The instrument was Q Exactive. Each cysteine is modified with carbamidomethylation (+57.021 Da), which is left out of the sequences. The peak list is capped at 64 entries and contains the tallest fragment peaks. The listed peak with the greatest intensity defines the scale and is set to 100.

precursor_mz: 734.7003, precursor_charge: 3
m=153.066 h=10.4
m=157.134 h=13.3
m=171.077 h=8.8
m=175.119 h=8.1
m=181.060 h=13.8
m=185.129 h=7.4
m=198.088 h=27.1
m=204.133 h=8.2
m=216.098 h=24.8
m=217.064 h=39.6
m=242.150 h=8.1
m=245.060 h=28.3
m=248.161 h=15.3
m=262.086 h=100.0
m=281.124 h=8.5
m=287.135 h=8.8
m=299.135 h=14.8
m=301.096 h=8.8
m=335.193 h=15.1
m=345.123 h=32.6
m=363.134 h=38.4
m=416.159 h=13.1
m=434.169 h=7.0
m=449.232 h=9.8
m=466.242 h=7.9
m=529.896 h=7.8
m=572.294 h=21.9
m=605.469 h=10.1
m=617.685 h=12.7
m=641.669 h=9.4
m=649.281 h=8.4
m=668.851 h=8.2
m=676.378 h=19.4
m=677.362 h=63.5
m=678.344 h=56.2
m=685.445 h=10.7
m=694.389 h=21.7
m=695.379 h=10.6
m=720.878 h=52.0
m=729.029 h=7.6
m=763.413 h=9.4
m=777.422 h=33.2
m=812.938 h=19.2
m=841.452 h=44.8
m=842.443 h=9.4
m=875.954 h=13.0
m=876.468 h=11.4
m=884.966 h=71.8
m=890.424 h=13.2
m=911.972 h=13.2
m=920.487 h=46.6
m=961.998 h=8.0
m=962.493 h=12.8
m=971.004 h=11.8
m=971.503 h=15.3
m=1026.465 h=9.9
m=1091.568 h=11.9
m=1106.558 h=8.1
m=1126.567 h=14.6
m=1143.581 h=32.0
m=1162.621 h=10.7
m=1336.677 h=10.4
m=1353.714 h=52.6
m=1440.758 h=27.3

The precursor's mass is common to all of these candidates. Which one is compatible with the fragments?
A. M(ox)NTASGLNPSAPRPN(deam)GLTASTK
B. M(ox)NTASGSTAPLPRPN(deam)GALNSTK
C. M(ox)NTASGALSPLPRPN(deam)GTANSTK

C fits best. Looking at matched b and y ions, we get 11 for A, 11 for B and 20 for C.

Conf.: confident
Fragment matches: [(157.134, "int. AL-28"), (185.129, "int. AL"), (198.088, "b2-64"), (216.098, "int. NT"), (242.150, "int. GAL"), (245.060, "b2-17"), (248.161, "y2"), (262.086, "b2"), (287.135, "int. NTA"), (299.135, "b3-64"), (335.193, "y3"), (345.123, "b3-18"), (363.134, "b3"), (416.159, "b4-18"), (434.169, "b4"), (449.232, "y4"), (466.242, "int. PRPN(deam)"), (572.294, "y11^2+"), (668.851, "y13-17^2+"), (676.378, "int. PLPRPN(deam)"), (677.362, "y13^2+"), (678.344, "y7"), (720.878, "y14^2+"), (729.029, "parent-17^3+"), (777.422, "y15^2+"), (812.938, "y16^2+"), (841.452, "y17^2+"), (875.954, "y18-18^2+"), (876.468, "y18-18^2+ iso1"), (884.966, "y18^2+"), (890.424, "y9"), (911.972, "y19-17^2+"), (920.487, "y19^2+"), (961.998, "y20-18^2+"), (962.493, "y20-17^2+"), (971.004, "y20^2+"), (971.503, "y20^2+ iso1"), (1126.567, "y11-17"), (1143.581, "y11"), (1336.677, "y13-17"), (1353.714, "y13"), (1440.758, "y14")]